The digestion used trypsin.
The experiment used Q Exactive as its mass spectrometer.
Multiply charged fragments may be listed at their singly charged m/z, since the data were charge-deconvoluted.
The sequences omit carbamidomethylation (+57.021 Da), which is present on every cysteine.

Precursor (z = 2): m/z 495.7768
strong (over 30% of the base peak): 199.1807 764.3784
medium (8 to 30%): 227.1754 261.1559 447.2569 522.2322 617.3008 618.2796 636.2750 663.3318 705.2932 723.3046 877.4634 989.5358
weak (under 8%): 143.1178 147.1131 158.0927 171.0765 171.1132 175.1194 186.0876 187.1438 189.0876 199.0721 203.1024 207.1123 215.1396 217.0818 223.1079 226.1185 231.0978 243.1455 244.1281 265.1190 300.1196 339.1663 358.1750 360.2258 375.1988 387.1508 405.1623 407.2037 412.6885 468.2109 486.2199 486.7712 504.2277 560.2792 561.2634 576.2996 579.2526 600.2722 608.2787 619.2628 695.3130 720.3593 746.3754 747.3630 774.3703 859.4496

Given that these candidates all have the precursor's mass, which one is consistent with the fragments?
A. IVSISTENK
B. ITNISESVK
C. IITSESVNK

Pick C, IITSESVNK. In terms of matched b and y ions, the counts are 3 for A, 3 for B and 9 for C.

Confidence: confident, 99%
What each peak is:
147.1131 y1
171.0765 internal-TS-H2O
187.1438 internal-IT-CO
189.0876 internal-TS
199.0721 internal-SE-H2O
199.1807 a2
215.1396 internal-IT
217.0818 internal-SE
227.1754 b2
243.1455 y2-H2O
244.1281 y2-NH3
261.1559 y2
360.2258 y3
405.1623 internal-TSES
447.2569 y4
486.7712 prec-H2O^2+
576.2996 y5
663.3318 y6
746.3754 y7-H2O
764.3784 y7
859.4496 y8-H2O
877.4634 y8